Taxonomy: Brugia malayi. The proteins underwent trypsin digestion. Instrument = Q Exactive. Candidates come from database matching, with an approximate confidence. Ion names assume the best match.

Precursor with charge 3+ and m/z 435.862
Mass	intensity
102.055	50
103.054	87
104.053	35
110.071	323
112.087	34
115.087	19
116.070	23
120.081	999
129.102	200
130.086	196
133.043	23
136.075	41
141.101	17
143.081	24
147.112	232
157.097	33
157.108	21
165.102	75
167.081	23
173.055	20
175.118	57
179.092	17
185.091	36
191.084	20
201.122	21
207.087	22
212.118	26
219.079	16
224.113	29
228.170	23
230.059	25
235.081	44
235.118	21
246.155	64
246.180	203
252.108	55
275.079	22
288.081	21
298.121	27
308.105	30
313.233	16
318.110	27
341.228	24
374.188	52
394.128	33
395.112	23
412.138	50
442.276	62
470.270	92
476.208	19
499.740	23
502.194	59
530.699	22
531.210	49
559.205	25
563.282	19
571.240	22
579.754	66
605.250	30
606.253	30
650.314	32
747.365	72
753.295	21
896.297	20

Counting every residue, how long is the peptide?
The peptide has 11 residues.

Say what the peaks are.
147.112: y1+, 246.180: y2+, 563.282: y5+, 650.314: y6+, 747.365: y7+, 374.188: y7++, 499.740: y9++, 579.754: y10++, 308.105: b2+, 559.205: b4+, 530.699: b9++, 129.102: y1-H2O+, 130.086: y1-NH3+, 228.170: y2-H2O+, 531.210: a4+, 157.097: int(PS-CO), 167.081: int(PS-H2O), 185.091: int(PS), 191.084: int(SM-CO), 219.079: int(SM), 224.113: int(NH-CO), 235.118: int(HP), 252.108: int(NH), 275.079: int(C[Carbamidomethyl]N), 318.110: int(MAD), 412.138: int(C[Carbamidomethyl]NH), 502.194: int(PSMAD), 104.053: Imm-M, 110.071: Imm-H, 120.081: Imm-F, 133.043: Imm-C(cam)

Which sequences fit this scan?
FC[Carbamidomethyl]NHPSMADVK
Confidence: 0.99

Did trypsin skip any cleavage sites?
No missed cleavages.

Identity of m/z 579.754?
The ion observed at m/z 579.754 is y10++. It represents the last 10 residues (CNHPSMADVK), charge 2+.

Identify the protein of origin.
Bm7619 (Bm7619, A0A0H5SCY5), residues 51 to 61.

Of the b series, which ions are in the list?
b2, b4 and b9.